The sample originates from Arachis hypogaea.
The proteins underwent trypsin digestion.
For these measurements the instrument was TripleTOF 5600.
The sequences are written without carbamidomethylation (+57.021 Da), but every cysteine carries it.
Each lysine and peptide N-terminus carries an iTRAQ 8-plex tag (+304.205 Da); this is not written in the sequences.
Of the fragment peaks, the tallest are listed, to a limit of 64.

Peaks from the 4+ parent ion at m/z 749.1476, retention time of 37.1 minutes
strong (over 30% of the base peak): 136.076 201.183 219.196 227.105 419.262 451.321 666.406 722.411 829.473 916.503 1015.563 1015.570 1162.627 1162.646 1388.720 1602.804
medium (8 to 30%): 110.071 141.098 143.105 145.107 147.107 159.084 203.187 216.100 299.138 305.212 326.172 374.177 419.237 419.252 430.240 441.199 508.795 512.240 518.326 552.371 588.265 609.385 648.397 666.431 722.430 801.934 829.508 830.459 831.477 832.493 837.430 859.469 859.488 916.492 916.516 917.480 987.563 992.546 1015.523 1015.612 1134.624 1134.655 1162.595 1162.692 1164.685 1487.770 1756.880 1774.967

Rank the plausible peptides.
NVFGHGVFPEVDATNLYYGGTK, probability 0.99

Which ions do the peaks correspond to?
136.076 is Y immonium, 666.406 is y4, 1388.720 is b10, 1162.627 is b8, 451.321 is y1, 1602.804 is b12, 1015.563 is b7, 722.411 is b4, 829.473 is y5, 441.199 is int. PEVD, 987.563 is a7, 609.385 is y3, 430.240 is b5(2+), 518.326 is b2, 1487.770 is b11, 110.071 is H immonium, 992.546 is y6, 916.492 is b6, 859.469 is b5, 1756.880 is b14-H2O, 419.252 is b1, 552.371 is y2, 326.172 is int. PEV, 837.430 is b13(2+), 305.212 is intact tag, 648.397 is y4-H2O, 831.477 is a5

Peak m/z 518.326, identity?
m/z 518.326 is due to b2, that is, the first 2 residues (NV), charge 1+.

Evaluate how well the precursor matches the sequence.
The calculated value is m/z 749.1459, and the resulting error is +2.3 ppm.